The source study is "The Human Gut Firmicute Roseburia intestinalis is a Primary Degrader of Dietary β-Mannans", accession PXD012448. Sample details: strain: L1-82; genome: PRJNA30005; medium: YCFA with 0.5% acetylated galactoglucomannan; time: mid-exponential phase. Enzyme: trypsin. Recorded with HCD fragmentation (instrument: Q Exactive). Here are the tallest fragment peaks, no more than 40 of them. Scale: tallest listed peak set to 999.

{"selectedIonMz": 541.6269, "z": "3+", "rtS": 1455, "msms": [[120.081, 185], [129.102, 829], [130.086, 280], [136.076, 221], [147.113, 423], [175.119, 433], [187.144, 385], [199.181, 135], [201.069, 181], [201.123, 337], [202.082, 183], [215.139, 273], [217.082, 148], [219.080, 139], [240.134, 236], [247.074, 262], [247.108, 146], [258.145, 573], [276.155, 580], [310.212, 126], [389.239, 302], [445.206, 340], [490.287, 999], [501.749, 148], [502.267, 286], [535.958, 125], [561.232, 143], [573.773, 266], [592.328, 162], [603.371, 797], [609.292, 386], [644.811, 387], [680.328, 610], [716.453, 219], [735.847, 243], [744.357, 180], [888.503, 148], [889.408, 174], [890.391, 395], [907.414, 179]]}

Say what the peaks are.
{"y1": 147.113, "y2": 276.155, "y3": 389.239, "y4": 490.287, "y5": 603.371, "y6": 716.453, "y8": 888.503, "b8": 907.414, "y1-18": 129.102, "y1-17": 130.086, "y2-18": 258.145, "b4-17": 502.267, "b8-18": 889.408, "b8-17": 890.391, "b8-18^2": 445.206, "b9-18^2": 501.749, "internal IT-28": 187.144, "internal IT": 215.139, "internal SE": 217.082, "imm(Y)": 136.076}

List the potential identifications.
{"QYKVSEGDIITIEK": "very high"}

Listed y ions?
y1, y2, y3, y4, y5, y6 and y8.

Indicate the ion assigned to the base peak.
m/z 490.287, ion y4, the last 4 residues (TIEK), charge 1+.